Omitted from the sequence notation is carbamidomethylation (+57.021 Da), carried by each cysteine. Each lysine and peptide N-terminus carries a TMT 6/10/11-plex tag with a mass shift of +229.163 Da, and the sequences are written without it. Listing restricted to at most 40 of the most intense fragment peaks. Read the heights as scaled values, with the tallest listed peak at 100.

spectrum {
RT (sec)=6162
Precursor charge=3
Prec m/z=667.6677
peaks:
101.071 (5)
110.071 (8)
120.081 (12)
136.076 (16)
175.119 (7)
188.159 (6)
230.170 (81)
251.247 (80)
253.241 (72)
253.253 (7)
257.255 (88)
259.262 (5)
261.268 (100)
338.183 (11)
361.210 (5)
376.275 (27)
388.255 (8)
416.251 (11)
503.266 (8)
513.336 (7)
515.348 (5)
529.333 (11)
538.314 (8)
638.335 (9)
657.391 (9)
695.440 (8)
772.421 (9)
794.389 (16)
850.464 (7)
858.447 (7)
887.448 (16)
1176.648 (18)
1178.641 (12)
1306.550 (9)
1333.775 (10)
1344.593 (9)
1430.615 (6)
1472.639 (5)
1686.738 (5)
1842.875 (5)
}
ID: WLQDDCSGDYRK (secure)
Elemental formula: C81[13C]8H135N21[15N]2O27S; Calculated monoisotopic mass: 1999.9828 Da; Error: -0.7 ppm; Intensity explained: 32%; From protein: Annexin (MGAL_10B023205, A0A8B6D3G0); Protein positions: 386-397; Taxon: Mytilus galloprovincialis; Precursor neutral mass: 1999.981 Da; Residues whose order the peaks leave open: C6-D9, Y10-R11
Peak annotations: 101.07 imm. Q; 136.08 imm. Y; 230.17 tag ion; 376.28 y1+; 388.26 a1+; 416.25 b1+; 515.35 y2-NH3+; 529.33 b2+; 657.39 b3+; 695.44 y3+; 772.42 b4+; 850.46 y5-NH3+; 887.45 b5+; 1306.55 b9+; 1344.59 y9+; 1472.64 y10+

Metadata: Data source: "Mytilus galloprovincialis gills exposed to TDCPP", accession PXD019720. Origin (species): Mytilus galloprovincialis. Sample conditions: run type: fraction series; material: gills; mixed conditions: control, solvent control (acetone) and TDCPP 10 µg/L at 7 and 28 days; extract: high pH reversed-phase peptide fraction; fraction: fraction 4. Protein cleavage by trypsin. The spectra were recorded on LTQ Orbitrap Elite.